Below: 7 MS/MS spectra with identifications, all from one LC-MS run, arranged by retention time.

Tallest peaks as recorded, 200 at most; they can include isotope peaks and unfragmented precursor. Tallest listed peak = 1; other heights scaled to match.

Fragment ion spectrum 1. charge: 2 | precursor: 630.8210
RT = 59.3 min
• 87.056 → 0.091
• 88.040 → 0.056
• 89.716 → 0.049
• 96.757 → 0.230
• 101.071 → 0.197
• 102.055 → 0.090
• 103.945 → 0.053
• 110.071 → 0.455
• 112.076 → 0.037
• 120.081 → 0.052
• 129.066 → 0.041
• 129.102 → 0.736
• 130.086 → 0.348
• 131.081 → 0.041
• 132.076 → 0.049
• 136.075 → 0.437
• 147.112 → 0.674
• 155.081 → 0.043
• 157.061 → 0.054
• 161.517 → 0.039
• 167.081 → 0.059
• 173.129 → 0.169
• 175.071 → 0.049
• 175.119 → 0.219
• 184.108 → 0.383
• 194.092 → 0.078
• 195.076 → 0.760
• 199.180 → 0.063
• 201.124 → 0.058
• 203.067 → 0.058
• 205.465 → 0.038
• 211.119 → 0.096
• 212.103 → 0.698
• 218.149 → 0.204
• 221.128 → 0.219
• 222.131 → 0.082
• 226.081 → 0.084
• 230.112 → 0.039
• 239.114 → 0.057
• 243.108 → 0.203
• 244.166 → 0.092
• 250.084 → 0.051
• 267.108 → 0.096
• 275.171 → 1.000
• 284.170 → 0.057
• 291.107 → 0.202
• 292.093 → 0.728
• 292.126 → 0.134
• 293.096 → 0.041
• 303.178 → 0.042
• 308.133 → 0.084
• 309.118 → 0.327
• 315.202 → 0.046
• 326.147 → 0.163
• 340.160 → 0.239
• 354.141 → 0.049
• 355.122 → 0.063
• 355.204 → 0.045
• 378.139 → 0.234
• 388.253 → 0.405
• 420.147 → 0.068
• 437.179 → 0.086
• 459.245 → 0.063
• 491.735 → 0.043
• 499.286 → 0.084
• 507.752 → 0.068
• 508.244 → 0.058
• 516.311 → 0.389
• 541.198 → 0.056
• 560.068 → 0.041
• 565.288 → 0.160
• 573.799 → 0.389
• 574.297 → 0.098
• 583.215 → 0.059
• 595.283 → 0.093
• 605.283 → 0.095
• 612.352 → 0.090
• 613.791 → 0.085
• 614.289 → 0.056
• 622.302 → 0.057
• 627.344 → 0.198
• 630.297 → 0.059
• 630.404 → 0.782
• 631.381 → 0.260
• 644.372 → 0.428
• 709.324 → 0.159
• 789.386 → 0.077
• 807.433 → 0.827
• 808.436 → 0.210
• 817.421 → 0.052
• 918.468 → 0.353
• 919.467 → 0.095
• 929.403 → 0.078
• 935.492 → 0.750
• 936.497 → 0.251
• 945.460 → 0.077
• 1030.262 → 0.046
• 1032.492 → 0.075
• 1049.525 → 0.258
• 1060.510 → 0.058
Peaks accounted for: {"147.11": "y_1 +K", "218.15": "y_2 +A", "275.17": "y_3 +G", "388.25": "y_4 +L", "516.31": "y_5 +Q", "644.37": "y_6 +Q", "807.43": "y_7 +Y", "935.49": "y_8 +Q", "1049.53": "y_9 +N", "573.80": "y_10++ +P", "212.10": "b_2 +NP", "326.15": "b_3 +N", "129.10": "y_1-H2O", "130.09": "y_1-NH3", "201.12": "y_2-NH3", "499.29": "y_5-NH3", "627.34": "y_6-NH3", "918.47": "y_8-NH3", "565.29": "y_10-NH3++", "194.09": "b_2-H2O", "195.08": "b_2-NH3", "308.13": "b_3-H2O", "309.12": "b_3-NH3", "437.18": "b_4-NH3", "87.06": "a_1", "184.11": "a_2", "622.30": "prec-NH3++", "129.07": "int GA", "243.11": "int NQ", "292.13": "int QY", "340.16": "int PNQ", "101.07": "imm. Q", "136.08": "imm. Y", "574.30": "y_10++ isotope", "808.44": "y_7 isotope", "919.47": "y_8-NH3 isotope", "936.50": "y_8 isotope"}
What it could be:
  NPNQYQQLGAK [99%]
Calculated monoisotopic mass: 1259.6258 Da; Cleavages seen: 10 of 10; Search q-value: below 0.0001; Source protein: AAA+ ATPase domain-containing protein (TRIADDRAFT_30182, B3S6M8); Measured neutral mass: 1259.627 Da

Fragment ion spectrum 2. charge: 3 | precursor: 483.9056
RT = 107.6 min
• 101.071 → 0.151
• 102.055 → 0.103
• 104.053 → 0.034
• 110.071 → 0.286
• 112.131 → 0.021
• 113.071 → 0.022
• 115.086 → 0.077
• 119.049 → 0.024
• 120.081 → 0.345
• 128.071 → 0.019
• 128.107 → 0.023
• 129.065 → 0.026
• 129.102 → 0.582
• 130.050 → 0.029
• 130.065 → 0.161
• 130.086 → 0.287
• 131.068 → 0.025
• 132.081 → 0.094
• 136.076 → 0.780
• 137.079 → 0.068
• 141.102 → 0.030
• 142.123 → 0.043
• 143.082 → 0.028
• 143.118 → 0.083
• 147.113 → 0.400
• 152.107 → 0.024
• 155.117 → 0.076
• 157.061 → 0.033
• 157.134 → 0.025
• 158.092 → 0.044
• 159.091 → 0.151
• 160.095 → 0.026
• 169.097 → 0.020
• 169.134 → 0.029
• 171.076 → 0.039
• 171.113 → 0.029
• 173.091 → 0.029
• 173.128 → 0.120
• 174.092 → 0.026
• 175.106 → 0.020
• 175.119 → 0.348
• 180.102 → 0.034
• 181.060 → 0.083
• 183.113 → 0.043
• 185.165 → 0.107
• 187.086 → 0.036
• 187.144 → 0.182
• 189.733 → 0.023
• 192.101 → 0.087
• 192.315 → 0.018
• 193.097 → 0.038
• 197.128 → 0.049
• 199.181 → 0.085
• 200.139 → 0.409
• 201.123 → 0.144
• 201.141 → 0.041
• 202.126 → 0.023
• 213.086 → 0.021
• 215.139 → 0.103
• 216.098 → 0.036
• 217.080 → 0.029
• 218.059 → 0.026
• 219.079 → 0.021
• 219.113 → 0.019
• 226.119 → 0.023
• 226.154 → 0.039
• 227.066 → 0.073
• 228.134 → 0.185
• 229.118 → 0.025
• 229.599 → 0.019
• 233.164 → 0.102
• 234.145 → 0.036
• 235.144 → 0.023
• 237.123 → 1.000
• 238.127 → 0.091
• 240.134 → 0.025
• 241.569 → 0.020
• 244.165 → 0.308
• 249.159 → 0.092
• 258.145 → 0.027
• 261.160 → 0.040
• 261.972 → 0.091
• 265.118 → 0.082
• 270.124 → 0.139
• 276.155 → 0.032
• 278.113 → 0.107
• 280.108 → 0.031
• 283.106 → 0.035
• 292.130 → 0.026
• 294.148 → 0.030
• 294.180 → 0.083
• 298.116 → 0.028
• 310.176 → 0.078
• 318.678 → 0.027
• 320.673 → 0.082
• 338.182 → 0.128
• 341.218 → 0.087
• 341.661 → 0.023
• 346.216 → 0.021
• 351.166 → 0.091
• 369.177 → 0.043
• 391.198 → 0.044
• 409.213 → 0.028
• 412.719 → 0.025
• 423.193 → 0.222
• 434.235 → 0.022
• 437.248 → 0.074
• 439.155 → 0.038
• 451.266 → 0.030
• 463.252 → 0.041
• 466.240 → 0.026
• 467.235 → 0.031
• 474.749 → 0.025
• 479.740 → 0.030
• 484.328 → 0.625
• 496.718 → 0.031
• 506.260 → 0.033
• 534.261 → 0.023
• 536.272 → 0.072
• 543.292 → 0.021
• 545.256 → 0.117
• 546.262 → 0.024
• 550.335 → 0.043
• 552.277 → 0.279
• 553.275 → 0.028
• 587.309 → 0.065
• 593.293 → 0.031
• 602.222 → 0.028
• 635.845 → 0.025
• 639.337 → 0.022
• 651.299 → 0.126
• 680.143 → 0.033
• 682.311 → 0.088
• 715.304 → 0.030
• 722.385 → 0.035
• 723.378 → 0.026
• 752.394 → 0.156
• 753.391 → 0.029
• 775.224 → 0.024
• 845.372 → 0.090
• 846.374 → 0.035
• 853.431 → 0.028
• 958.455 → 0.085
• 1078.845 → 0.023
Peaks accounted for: {"147.11": "y_1 +K", "244.17": "y_2 +P", "545.26": "y_5 +GDE", "682.31": "y_6 +H", "341.66": "y_6++", "845.37": "y_7 +Y", "423.19": "y_7++", "958.46": "y_8 +L", "479.74": "y_8++", "536.27": "y_9++ +I", "593.29": "y_10++ +N", "265.12": "b_2 +TY", "129.10": "y_1-H2O", "130.09": "y_1-NH3", "226.15": "y_2-H2O", "587.31": "b_5-H2O", "237.12": "a_2", "351.17": "a_3", "341.22": "int NIL", "391.20": "int YNI", "439.16": "int HGDE", "102.06": "imm. E", "110.07": "imm. H", "136.08": "imm. Y", "137.08": "imm. Y isotope", "238.13": "a_2 isotope", "546.26": "y_5 isotope", "846.37": "y_7 isotope"}
What it could be:
  TYNILYHGDEPK [99%]
Calculated monoisotopic mass: 1448.6936 Da; Cleavages seen: 8 of 11; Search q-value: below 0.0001; Source protein: Uncharacterized protein (TRIADDRAFT_61913, B3SCB6); Measured neutral mass: 1448.695 Da

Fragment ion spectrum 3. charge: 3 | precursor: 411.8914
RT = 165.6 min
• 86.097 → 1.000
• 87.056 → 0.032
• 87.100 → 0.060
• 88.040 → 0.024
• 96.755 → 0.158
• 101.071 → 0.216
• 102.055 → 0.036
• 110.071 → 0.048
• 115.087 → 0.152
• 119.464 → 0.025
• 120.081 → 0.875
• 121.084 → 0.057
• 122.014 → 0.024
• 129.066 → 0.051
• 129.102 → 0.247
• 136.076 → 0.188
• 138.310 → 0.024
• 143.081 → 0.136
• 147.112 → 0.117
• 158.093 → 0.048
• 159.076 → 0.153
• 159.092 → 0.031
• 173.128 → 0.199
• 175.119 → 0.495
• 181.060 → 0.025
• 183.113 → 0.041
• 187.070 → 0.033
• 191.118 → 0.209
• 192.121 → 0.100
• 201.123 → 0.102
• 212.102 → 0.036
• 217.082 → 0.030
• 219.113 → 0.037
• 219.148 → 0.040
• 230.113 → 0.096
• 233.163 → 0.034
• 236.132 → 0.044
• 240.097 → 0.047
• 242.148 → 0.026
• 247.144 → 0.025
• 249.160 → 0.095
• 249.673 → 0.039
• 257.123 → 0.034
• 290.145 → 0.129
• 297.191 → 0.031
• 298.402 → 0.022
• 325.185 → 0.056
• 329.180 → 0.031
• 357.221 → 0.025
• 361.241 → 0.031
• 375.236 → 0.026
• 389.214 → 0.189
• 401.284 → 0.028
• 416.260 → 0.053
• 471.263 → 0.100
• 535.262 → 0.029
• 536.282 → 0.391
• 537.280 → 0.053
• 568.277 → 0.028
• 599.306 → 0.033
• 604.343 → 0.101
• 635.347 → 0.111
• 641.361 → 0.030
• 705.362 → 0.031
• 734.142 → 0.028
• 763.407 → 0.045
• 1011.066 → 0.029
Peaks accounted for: {"175.12": "y_1 +R", "290.15": "y_2 +D", "389.21": "y_3 +V", "536.28": "y_4 +F", "635.35": "y_5 +V", "763.41": "y_6 +Q", "143.08": "b_2 +AA", "230.11": "b_3 +S", "158.09": "y_1-NH3", "212.10": "b_3-H2O", "325.19": "b_4-H2O", "115.09": "a_2", "159.08": "int AS", "173.13": "int SL-CO", "183.11": "int SL-H2O", "201.12": "int SL", "219.15": "int VF-CO", "242.15": "int LQ", "247.14": "int VF", "257.12": "int QQ", "329.18": "int SLQ", "86.10": "imm. L/I", "88.04": "imm. D", "101.07": "imm. Q", "120.08": "imm. F", "87.10": "imm. L/I isotope", "121.08": "imm. F isotope", "537.28": "y_4 isotope"}
What it could be:
  AASLQQVFVDR [99%]
Calculated monoisotopic mass: 1232.6513 Da; Cleavages seen: 8 of 10; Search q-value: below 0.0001; Source protein: Cationic amino acid transporter C-terminal domain-containing protein (TRIADDRAFT_11420, B3RZI8); Measured neutral mass: 1232.652 Da

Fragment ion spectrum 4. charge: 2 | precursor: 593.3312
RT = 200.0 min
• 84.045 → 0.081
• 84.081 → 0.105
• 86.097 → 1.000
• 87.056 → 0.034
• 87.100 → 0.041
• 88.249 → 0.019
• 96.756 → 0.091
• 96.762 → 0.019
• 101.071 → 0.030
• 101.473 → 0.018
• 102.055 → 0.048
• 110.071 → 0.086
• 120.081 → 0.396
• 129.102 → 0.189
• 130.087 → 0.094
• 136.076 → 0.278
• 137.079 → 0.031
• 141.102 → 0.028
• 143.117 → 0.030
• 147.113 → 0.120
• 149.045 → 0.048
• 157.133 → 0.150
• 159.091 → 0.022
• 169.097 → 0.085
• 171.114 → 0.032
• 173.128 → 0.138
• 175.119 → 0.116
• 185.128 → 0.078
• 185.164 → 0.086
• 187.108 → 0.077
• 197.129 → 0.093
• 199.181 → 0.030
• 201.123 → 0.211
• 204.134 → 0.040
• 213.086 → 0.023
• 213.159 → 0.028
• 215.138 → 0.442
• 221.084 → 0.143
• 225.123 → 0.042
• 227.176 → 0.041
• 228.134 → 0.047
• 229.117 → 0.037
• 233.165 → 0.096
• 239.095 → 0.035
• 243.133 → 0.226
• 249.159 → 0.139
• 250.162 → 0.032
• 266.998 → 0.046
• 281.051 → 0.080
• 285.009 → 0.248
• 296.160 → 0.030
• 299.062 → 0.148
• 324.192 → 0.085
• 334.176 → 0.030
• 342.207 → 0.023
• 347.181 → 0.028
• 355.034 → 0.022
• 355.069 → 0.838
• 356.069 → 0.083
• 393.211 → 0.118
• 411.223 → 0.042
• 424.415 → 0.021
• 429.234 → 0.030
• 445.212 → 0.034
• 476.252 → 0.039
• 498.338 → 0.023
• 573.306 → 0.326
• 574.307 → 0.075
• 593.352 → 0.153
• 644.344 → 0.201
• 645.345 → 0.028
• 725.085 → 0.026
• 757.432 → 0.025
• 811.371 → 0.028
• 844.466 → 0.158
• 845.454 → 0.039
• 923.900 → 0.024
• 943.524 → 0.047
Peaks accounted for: {"147.11": "y_1 +K", "476.25": "y_4 +PTM", "573.31": "y_5 +P", "644.34": "y_6 +A", "757.43": "y_7 +L", "844.47": "y_8 +S", "943.52": "y_9 +V", "243.13": "b_2 +EI", "342.21": "b_3 +V", "429.23": "b_4 +S", "129.10": "y_1-H2O", "130.09": "y_1-NH3", "225.12": "b_2-H2O", "324.19": "b_3-H2O", "411.22": "b_4-H2O", "102.06": "a_1", "215.14": "a_2", "296.16": "int PPT", "84.05": "imm. E-H2O", "84.08": "imm. K-NH3", "86.10": "imm. L/I", "87.10": "imm. L/I isotope", "574.31": "y_5 isotope", "645.35": "y_6 isotope"}
What it could be:
  EIVSLAPPTMK [99%]
Calculated monoisotopic mass: 1184.6475 Da; Cleavages seen: 7 of 10; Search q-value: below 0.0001; Source protein: Actin (actin, Q7YTV5); Measured neutral mass: 1184.648 Da

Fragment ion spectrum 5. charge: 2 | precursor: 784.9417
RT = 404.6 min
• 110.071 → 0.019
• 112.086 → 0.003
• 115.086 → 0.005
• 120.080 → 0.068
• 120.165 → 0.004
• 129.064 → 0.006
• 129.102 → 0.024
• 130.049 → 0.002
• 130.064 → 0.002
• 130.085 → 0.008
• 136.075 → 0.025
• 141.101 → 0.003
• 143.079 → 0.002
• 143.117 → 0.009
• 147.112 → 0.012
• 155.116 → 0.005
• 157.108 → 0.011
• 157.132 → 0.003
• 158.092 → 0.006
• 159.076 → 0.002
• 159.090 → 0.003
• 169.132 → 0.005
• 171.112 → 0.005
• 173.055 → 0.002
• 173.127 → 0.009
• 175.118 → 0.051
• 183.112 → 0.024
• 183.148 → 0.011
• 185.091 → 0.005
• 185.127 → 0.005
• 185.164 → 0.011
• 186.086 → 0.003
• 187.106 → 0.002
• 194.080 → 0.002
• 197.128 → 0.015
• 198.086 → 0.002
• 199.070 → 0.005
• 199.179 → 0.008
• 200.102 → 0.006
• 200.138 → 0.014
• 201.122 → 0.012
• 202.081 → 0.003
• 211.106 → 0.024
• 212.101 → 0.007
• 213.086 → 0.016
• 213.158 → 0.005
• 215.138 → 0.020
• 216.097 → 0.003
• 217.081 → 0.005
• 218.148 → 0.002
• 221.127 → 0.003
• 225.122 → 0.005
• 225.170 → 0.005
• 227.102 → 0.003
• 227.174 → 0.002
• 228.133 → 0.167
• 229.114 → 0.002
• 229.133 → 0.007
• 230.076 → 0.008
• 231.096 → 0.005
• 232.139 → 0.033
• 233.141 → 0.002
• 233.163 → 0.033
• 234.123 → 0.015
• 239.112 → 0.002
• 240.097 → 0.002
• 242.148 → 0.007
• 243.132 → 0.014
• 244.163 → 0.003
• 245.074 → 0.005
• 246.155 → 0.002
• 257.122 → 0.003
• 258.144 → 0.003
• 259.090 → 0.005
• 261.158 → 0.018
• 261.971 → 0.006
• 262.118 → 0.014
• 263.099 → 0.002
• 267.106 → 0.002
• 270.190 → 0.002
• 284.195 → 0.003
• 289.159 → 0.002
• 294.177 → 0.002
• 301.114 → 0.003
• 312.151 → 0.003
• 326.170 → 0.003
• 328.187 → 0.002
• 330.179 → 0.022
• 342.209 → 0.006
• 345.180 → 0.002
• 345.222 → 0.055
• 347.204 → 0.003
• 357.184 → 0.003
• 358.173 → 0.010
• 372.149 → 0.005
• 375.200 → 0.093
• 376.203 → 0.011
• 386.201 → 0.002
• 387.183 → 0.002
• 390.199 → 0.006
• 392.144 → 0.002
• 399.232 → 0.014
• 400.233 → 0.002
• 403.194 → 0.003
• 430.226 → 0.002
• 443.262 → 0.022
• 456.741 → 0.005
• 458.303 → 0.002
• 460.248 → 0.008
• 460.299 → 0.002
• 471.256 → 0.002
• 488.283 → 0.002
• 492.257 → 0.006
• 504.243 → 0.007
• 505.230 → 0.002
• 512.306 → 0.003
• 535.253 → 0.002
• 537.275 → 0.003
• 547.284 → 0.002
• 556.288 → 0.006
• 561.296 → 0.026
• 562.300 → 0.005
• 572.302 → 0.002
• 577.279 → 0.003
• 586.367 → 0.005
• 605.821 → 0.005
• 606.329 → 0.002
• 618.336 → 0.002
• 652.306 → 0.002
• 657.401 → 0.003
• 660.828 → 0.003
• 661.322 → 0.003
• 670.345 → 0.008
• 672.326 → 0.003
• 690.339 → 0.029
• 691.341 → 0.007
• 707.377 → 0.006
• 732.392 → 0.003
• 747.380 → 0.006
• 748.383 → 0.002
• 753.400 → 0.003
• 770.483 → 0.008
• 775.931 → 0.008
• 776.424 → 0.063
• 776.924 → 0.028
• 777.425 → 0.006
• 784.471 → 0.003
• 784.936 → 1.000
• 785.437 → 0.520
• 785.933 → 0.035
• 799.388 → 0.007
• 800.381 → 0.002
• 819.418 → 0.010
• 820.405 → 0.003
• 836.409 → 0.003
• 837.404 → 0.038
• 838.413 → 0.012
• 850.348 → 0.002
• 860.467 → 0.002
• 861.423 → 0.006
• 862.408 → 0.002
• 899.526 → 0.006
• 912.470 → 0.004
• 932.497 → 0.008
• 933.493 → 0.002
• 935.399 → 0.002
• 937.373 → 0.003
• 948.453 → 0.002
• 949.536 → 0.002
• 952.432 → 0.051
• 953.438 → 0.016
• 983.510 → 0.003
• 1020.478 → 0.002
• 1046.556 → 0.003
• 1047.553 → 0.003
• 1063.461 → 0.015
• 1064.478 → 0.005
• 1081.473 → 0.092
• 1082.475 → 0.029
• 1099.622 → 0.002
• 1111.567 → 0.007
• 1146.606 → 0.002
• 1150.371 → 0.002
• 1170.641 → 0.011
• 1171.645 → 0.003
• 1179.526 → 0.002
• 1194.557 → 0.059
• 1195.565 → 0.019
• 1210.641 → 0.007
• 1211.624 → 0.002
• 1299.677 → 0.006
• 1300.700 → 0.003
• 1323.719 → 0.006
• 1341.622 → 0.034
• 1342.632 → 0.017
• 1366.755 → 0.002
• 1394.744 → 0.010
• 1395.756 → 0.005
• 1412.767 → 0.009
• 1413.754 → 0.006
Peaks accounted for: {"175.12": "y_1 +R", "246.16": "y_2 +A", "458.30": "y_4 +VL", "586.37": "y_5 +Q", "657.40": "y_6 +A", "770.48": "y_7 +I", "899.53": "y_8 +E", "1170.64": "y_11 +AAE", "1299.68": "y_12 +E", "1412.77": "y_13 +L", "270.19": "b_2 +RL", "399.23": "b_3 +E", "670.35": "b_6 +AAE", "799.39": "b_7 +E", "912.47": "b_8 +I", "456.74": "b_8++", "983.51": "b_9 +A", "492.26": "b_9++", "1111.57": "b_10 +Q", "556.29": "b_10++", "1210.64": "b_11 +V", "605.82": "b_11++", "1323.72": "b_12 +L", "1394.74": "b_13 +A", "157.11": "y_1-H2O", "158.09": "y_1-NH3", "342.21": "y_3-NH3", "547.28": "b_10-H2O++", "1366.76": "a_13", "775.93": "prec-H2O++", "776.42": "prec-NH3++", "784.94": "prec++", "112.09": "imm. R-NH3", "400.23": "b_3 isotope", "776.92": "prec-NH3++ isotope", "777.43": "prec-NH3++ 2nd isotope", "785.44": "prec++ isotope", "785.93": "prec++ 2nd isotope", "1171.65": "y_11 isotope", "1395.76": "b_13 isotope"}
What it could be:
  RLEAAEEIAQVLAR [99%]
Calculated monoisotopic mass: 1567.8682 Da; Cleavages seen: 11 of 13; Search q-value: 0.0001; Source protein: Prohibitin (TRIADDRAFT_64271, B3S840); Measured neutral mass: 1567.869 Da

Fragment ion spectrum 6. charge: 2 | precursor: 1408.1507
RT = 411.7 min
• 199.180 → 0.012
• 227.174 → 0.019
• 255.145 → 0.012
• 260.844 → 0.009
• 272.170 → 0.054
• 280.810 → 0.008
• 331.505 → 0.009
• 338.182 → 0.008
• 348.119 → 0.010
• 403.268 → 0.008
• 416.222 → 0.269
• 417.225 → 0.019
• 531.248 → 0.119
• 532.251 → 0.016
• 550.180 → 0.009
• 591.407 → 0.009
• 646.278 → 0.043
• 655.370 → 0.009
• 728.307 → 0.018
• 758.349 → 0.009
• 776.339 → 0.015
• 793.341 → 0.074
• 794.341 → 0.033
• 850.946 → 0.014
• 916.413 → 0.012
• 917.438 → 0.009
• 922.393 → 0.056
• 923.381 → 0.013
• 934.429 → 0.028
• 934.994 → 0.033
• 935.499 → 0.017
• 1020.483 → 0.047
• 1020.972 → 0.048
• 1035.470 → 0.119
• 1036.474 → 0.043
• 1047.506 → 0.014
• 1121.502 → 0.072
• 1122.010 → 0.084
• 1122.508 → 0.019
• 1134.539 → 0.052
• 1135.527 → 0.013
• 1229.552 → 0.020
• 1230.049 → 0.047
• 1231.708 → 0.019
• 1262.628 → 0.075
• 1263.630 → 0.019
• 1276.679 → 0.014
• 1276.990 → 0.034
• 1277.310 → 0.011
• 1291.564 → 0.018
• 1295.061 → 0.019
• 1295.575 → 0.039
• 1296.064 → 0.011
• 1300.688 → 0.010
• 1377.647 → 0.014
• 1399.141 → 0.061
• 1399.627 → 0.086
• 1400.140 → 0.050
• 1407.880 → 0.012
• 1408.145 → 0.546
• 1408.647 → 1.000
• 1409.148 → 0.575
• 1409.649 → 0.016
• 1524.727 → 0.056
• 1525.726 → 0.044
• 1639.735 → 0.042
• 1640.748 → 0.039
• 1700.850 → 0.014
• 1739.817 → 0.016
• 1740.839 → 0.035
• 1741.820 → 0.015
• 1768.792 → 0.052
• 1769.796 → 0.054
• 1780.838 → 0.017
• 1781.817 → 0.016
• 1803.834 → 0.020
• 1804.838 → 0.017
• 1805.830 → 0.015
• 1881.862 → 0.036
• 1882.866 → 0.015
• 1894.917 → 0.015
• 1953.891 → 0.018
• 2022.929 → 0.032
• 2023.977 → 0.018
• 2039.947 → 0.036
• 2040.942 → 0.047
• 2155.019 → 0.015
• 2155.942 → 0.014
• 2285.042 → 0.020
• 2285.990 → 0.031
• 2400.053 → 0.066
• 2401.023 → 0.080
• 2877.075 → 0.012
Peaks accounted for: {"272.17": "y_2 +PR", "416.22": "y_4 +GS", "531.25": "y_5 +D", "646.28": "y_6 +D", "793.34": "y_7 +F", "922.39": "y_8 +E", "1035.47": "y_9 +L", "1134.54": "y_10 +V", "1262.63": "y_11 +K", "1377.65": "y_12 +D", "1524.73": "y_13 +F", "1639.74": "y_14 +D", "1768.79": "y_15 +E", "1881.86": "y_16 +L", "2039.95": "y_18 +SA", "1020.48": "y_18++", "1121.50": "y_20++ +SD", "1229.55": "y_22++ +TD", "1295.06": "y_23++ +M", "227.17": "b_2 +LL", "776.34": "b_7", "934.43": "b_9 +SA", "1047.51": "b_10 +L", "1291.56": "b_12 +ED", "1780.84": "b_16", "2022.93": "b_18 +LE", "2285.04": "b_20 +FD", "2400.05": "b_21 +D", "255.15": "y_2-NH3", "916.41": "b_9-H2O", "199.18": "a_2", "1399.14": "prec-H2O++", "1408.15": "prec++", "348.12": "int MTD", "417.23": "y_4 isotope", "532.25": "y_5 isotope", "794.34": "y_7 isotope", "1036.47": "y_9 isotope", "1122.01": "y_20++ isotope", "1122.51": "y_20++ 2nd isotope", "1230.05": "y_22++ isotope", "1263.63": "y_11 isotope", "1408.65": "prec++ isotope", "1409.15": "prec++ 2nd isotope", "1409.65": "prec++ 3rd isotope", "1525.73": "y_13 isotope", "1640.75": "y_14 isotope", "1769.80": "y_15 isotope", "1882.87": "y_16 isotope", "2040.94": "y_18 isotope"}
What it could be:
  LLMTDSDSALEDFDKVLEFDDGSPR [99%]
Calculated monoisotopic mass: 2814.2906 Da; Cleavages seen: 18 of 24; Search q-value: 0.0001; Source protein: Uncharacterized protein (TRIADDRAFT_24576, B3RTK8); Measured neutral mass: 2814.287 Da

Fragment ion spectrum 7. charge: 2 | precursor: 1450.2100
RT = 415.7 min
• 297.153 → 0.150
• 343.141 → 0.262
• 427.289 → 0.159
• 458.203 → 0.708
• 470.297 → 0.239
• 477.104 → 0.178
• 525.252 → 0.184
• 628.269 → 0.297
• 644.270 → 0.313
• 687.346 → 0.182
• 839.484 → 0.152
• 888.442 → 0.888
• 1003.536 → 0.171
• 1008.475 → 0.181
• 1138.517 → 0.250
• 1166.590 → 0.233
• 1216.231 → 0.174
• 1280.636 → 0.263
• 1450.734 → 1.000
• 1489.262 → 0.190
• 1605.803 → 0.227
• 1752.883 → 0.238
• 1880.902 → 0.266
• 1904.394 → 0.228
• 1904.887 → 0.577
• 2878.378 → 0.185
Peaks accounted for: {"888.44": "y_8", "470.30": "b_4", "1003.54": "b_8", "1166.59": "b_9 +Y", "1280.64": "b_10 +N", "1880.90": "b_15", "1605.80": "b_13-NH3", "458.20": "int PM(ox)NV"}
What it could be:
  LLKDIEQYYNTQIEEMPM(ox)NVADLI [90%]
Calculated monoisotopic mass: 2898.4031 Da; Cleavages seen: 6 of 23; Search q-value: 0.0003; Source protein: RNA helicase (TRIADDRAFT_38231, B3S7L7); Measured neutral mass: 2898.405 Da

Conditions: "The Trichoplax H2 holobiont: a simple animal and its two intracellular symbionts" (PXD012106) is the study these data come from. Organism: Trichoplax sp. H2. Sample conditions: material: whole animals. The sample was digested using trypsin. Measured on Q Exactive (HCD).